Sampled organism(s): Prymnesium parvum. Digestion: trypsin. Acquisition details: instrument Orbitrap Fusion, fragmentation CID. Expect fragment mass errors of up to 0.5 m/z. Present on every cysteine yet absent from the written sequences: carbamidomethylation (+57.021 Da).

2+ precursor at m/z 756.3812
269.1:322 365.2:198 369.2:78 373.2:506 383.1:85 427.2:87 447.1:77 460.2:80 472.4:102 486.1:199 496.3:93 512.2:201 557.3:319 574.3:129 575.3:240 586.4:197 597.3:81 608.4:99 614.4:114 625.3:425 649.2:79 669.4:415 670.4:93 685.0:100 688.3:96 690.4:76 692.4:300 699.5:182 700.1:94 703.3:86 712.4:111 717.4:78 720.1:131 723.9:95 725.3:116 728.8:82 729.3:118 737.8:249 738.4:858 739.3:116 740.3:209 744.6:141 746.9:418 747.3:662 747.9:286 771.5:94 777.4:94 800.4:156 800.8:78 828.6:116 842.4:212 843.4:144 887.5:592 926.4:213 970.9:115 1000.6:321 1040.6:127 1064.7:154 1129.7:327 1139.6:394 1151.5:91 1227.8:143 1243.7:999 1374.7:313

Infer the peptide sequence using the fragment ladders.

Converting the precursor at m/z 756.3812 (2+) to neutral mass gives 1510.748 Da.

Here is the y series, read from the C-terminus and starting from water plus a proton (19.018):
y? 373.2: +354.2 = residues not identified by this step
y? 472.4: +99.2 = V
y? 586.4: +114.0 = N
y? 699.5: +113.1 = L/I
y? 800.4: +100.9 = T
y? 887.5: +87.1 = S
y? 1000.6: +113.1 = L/I
y? 1129.7: +129.1 = E
y? 1243.7: +114.0 = N
y? 1374.7: +131.0 = M
Subtract the last y ion from the whole peptide (MH+): 137.1 = H

b-ion series, N-terminus onward, starting at 1.007 (a proton):
b2 269.1: +268.1 = perhaps H + M (order unknown)
b3 383.1: +114.0 = N
b4 512.2: +129.1 = E
b5 625.3: +113.1 = L/I
b6 712.4: +87.1 = S
b8 926.4: +214.0 = perhaps D + V, or L/I + T (order unknown)
b9 1040.6: +114.2 = N
b10 1139.6: +99.0 = V
Last b ion to whole peptide (MH+, less water): 354.1 = residues not identified by this step

So far the sequence reads HMNELSTLNV<gap 354.2>, with masses in place of the unread parts. Mass does not tell L from I, so L stands for either.

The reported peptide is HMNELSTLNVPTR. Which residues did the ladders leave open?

354.2: PTR, 354.202 by calculation
Calculated mass 1510.756 Da; observed 1510.748 Da.

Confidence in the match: confident, 99%
Assigned peaks: 269.1: b2, 365.2: b3-H2O, 373.2: y3, 383.1: b3, 472.4: y4, 512.2: b4, 586.4: y5, 597.3: a5, 608.4: b5-NH3, 625.3: b5, 669.4: b12^2+, 699.5: y6, 712.4: b6, 747.3: parent-H2O^2+, 800.4: y7, 887.5: y8, 926.4: b8, 1000.6: y9, 1040.6: b9, 1129.7: y10, 1139.6: b10, 1243.7: y11, 1374.7: y12